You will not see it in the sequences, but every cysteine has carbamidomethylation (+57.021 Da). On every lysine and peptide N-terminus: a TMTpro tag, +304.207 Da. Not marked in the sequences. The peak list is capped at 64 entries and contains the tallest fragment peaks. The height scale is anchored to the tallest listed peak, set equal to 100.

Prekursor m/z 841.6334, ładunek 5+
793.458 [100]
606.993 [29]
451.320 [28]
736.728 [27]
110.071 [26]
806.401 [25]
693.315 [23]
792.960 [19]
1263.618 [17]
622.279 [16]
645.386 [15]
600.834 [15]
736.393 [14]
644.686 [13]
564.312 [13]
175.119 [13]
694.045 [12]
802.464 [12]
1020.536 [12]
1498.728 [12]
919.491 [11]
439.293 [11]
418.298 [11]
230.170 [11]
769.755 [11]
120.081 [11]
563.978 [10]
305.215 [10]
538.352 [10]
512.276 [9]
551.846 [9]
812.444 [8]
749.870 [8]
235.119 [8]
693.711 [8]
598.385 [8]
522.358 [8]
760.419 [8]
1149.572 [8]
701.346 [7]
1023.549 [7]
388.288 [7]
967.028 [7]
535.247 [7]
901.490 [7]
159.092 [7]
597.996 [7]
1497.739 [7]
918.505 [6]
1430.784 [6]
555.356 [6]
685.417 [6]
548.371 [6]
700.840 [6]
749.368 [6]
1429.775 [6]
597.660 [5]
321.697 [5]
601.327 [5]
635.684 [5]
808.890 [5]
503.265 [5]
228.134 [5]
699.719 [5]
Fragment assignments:
| m/z | ion |
|---|---|
| 110.071 | imm(H) |
| 120.081 | imm(F) |
| 159.092 | imm(W) |
| 175.119 | y1 |
| 228.134 | int(QV) |
| 235.119 | int(PH) |
| 305.215 | whole tag |
| 321.697 | b3++ |
| 418.298 | b1 |
| 503.265 | b6++ |
| 535.247 | y5 |
| 555.356 | b2 |
| 563.978 | b9+++ |
| 564.312 | b9+++ 13C |
| 606.993 | b10+++ |
| 622.279 | y6 |
| 644.686 | b11+++ |
| 693.315 | y7 |
| 693.711 | b12+++ |
| 694.045 | b12+++ 13C |
| 700.840 | y13++ |
| 701.346 | y13++ 13C |
| 736.393 | b13+++ |
| 736.728 | b13+++ 13C |
| 749.368 | y14++ |
| 749.870 | y14++ 13C |
| 806.401 | y8 |
| 918.505 | b5 |
| 919.491 | y9 |
| 1020.536 | y10 |
| 1149.572 | y11 |
| 1263.618 | y12 |
| 1497.739 | y14 |
Proposed sequence: LHSFESHKDEIFQVQWSPHNETILASSGTDR
Reliability: confident, 99%
Mods: only the fixed ones
Share of listed intensity explained: 51%
Bond coverage: 21 of 30
Neutral mass: 4203.131 Da
Stretches of unproven order: F4-E5, H7-D9, V14-S17, S27-D30

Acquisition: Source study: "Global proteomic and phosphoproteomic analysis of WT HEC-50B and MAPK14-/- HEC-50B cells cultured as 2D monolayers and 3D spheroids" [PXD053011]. This one is from Homo sapiens. Experimental condition: strain: HEC-50B; material: cells; time: 12 days culture; extract: phosphopeptides (Fe-NTA enrichment); mixed conditions: wild type and MAPK14 knockout, 2D monolayer and 3D spheroid; fraction: 4. Digestion protease: trypsin. Peptides were fragmented with HCD and the spectra were recorded on Orbitrap Exploris 480.